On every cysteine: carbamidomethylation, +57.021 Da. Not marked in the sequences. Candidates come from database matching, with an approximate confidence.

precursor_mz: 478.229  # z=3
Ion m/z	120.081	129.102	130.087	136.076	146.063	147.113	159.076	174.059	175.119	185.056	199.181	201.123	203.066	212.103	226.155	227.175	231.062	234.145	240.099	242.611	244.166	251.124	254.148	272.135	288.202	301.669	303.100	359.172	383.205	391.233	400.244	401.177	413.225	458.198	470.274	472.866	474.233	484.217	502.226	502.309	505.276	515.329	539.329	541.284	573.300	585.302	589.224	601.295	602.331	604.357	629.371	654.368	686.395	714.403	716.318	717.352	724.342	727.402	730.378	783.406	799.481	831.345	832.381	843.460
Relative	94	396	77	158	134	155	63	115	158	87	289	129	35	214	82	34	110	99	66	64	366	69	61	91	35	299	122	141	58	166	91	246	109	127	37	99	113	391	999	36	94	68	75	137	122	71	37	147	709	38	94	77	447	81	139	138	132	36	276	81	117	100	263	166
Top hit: RDETVDDPNFPK
Certainty: high, 99%
Elemental formula: C61H93N17O23; Theoretical neutral mass: 1431.6630 Da; Intensity explained: 60%; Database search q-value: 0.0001; Organism: Psylliodes chrysocephalus
Fragment annotation: {"imm. F": 120.081, "y1-H2O": 129.102, "y1-NH3": 130.087, "y1": 147.113, "TV internal": 201.123, "DD-CO internal": 203.066, "PN internal": 212.103, "y2-H2O": 226.155, "DD internal": 231.062, "b4-H2O++": 242.611, "y2": 244.166, "b2": 272.135, "y5++": 301.669, "PNF internal": 359.172, "y3": 391.233, "b3": 401.177, "a4": 474.233, "b4-H2O": 484.217, "b4": 502.226, "y4": 505.276, "a5": 573.300, "y5-NH3": 585.302, "b5": 601.295, "y5": 602.331, "b6": 716.318, "y6": 717.352, "b7": 831.345, "y7": 832.381}

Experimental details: Sample: Psylliodes chrysocephalus. Protein cleavage by trypsin. Mass spectrometer Q Exactive, fragmentation HCD.